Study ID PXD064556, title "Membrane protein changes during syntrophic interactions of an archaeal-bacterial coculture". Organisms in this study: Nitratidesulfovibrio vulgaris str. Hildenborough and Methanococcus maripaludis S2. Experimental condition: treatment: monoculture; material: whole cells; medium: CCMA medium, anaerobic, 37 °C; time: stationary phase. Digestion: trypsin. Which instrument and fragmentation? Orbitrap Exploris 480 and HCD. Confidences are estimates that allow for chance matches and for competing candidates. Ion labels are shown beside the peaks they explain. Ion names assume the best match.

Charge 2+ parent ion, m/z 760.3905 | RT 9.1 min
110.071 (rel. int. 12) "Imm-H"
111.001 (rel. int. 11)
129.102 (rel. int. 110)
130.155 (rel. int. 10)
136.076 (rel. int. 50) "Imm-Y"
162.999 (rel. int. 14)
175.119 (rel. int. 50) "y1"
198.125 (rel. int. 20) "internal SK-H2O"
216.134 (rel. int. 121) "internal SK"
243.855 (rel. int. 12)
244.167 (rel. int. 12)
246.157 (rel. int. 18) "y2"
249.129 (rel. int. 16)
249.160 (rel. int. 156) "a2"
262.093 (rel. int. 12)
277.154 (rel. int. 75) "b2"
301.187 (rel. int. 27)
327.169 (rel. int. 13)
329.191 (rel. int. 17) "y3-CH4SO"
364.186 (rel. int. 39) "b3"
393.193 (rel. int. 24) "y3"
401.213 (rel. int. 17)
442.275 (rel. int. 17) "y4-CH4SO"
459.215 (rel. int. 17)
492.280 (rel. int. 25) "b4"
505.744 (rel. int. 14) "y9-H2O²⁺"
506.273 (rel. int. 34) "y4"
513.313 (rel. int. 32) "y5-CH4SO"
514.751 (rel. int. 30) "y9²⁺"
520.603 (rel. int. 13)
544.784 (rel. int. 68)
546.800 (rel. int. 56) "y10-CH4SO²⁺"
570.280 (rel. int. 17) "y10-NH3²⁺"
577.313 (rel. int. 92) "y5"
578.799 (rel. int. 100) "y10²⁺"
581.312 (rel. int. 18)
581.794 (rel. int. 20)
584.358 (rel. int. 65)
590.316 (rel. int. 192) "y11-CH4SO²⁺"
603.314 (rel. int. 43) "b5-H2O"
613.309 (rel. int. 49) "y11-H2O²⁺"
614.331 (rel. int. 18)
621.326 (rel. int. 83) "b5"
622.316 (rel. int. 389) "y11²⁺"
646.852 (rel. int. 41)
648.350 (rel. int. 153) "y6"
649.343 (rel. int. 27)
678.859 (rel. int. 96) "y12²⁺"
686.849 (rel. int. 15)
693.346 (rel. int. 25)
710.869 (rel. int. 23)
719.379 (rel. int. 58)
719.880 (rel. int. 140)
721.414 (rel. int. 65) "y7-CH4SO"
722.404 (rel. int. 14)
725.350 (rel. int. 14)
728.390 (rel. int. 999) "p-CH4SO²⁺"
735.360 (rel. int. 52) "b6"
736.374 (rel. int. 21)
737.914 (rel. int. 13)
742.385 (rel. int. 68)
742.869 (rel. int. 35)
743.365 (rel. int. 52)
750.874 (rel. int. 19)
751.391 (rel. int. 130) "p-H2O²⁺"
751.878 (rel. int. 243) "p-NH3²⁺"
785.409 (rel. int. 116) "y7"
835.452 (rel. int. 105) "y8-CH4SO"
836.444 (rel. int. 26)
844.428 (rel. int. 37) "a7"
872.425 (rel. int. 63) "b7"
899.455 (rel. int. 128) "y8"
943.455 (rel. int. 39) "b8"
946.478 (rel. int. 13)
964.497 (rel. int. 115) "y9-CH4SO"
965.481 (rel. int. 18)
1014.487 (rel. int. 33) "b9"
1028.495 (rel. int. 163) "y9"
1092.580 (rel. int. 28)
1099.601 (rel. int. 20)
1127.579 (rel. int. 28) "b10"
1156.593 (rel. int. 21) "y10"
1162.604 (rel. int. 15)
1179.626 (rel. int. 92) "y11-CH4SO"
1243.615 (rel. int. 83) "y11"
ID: YLSKENHAALM(ox)AR, 0.99
Modifications: oxidation on M11
Molecular formula: C65H106N20O20S
Intensity explained: 80%
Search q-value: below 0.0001
Source protein: DNA-directed RNA polymerase subunit Rpo1N (rpoA1, Q6LXI8)
Location: 726-738
Neutral mass: 1518.766 Da